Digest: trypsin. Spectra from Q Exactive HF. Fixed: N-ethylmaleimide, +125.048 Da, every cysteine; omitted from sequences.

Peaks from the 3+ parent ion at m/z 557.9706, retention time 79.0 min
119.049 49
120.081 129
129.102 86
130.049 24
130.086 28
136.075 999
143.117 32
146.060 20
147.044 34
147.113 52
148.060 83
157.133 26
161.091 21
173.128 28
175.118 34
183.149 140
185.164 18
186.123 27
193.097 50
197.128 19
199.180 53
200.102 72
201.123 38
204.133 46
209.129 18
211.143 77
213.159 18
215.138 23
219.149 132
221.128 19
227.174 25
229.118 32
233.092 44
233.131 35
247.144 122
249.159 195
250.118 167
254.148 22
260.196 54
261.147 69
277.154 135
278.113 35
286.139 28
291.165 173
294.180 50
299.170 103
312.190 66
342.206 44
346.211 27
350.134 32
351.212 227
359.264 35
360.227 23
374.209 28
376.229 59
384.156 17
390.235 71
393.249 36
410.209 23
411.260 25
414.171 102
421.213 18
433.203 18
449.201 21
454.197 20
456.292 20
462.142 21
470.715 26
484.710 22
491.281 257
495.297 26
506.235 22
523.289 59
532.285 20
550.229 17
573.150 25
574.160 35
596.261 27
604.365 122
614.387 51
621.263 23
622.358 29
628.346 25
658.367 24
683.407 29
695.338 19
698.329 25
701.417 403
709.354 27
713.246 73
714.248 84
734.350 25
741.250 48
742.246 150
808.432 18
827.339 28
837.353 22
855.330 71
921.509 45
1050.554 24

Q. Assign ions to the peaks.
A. imm. F (120.08) | y1-H2O (129.10) | y1-NH3 (130.09) | imm. Y (136.08) | y1 (147.11) | TV-CO internal (173.13) | PL-CO internal (183.15) | IV-CO internal (185.16) | y2-H2O (186.12) | LT-H2O internal (197.13) | TV internal (201.12) | y2 (204.13) | PL internal (211.14) | IV internal (213.16) | LT internal (215.14) | VF-CO internal (219.15) | VE internal (229.12) | VF internal (247.14) | a2 (249.16) | b2 (277.15) | VEG internal (286.14) | y3 (291.17) | PLT-H2O internal (294.18) | PLT internal (312.19) | y7-H2O^2 (342.21) | VFV internal (346.21) | EGY internal (350.13) | y7^2 (351.21) | IVF internal (360.23) | YPL internal (374.21) | y4 (390.24) | PLTV internal (411.26) | VEGY internal (449.20) | y5 (491.28) | a4 (495.30) | b4 (523.29) | y6 (604.37) | b5 (622.36) | y7-H2O (683.41) | y7 (701.42) | b7 (808.43) | y9 (921.51) | y10 (1050.55)

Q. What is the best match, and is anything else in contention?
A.
1. YIVFVEGYPLTVSGK 99%